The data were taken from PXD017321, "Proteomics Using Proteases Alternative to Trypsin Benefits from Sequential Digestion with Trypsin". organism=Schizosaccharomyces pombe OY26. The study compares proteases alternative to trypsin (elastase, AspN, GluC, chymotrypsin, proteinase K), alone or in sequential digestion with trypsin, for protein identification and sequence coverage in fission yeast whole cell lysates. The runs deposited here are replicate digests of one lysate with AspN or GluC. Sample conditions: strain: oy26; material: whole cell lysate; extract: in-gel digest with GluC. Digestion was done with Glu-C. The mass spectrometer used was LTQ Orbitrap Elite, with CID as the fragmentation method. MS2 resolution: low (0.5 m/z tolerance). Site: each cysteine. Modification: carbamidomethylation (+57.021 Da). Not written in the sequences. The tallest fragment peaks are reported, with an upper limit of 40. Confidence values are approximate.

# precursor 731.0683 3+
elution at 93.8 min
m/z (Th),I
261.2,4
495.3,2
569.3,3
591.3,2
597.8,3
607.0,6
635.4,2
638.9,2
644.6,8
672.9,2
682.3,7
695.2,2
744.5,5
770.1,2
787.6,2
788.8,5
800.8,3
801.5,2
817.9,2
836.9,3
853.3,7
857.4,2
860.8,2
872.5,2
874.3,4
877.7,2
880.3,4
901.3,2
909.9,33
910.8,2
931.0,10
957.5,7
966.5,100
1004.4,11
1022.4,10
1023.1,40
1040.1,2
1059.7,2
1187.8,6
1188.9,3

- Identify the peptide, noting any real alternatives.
  IAFTSALQRAQKTCQIILE
Confidence: 99%

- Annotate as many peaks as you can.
  y2 (261.2); b6 (591.3); y12^2 (744.5); b15^2 (853.3); y15^2 (880.3); b16^2 (909.9); y16^2 (931.0); b17^2 (966.5); y17^2 or y8 (1004.4); b18^2 (1022.4); b10 (1059.7); b11 (1187.8); b11 13C (1188.9)

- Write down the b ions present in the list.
  b6, b10, b11, b15, b16, b17 and b18.

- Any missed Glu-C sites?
  No site was missed.